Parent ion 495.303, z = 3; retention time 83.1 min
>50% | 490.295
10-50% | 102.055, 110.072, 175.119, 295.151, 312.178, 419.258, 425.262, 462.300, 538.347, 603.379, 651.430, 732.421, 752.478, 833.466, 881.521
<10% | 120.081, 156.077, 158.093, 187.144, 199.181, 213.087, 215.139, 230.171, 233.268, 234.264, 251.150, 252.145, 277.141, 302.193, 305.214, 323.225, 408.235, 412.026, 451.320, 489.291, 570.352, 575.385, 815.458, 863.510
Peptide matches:
1. (+304.21)-NALETLLIHR, 0.99
Monoisotopic mass: 1482.8843 Da
Explained intensity: 87%
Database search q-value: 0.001
Protein's organism: Homo sapiens
Cleavage: one end was not made by the enzyme
Order not fixed by the main ion series: none
Identified fragments: 102.055 is Imm-E, 110.072 is Imm-H, 158.093 is y1-NH3, 175.119 is y1, 187.144 is internal-TL-CO, 215.139 is internal-TL, 251.150 is internal-IH, 295.151 is y2-NH3, 305.214 is whole tag, 312.178 is y2, 408.235 is y3-NH3, 419.258 is b1, 425.262 is y3, 462.300 is a2, 490.295 is b2, 538.347 is y4, 575.385 is a3, 603.379 is b3, 651.430 is y5, 732.421 is b4, 752.478 is y6, 815.458 is b5-H2O, 833.466 is b5, 863.510 is y7-H2O, 881.521 is y7

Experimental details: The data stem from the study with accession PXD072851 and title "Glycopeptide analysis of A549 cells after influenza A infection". Recorded for this sample: organism: Homo sapiens; influenza A virus; strain: A549; material: cells; fraction: F13. Protease: trypsin. Frag. method: HCD.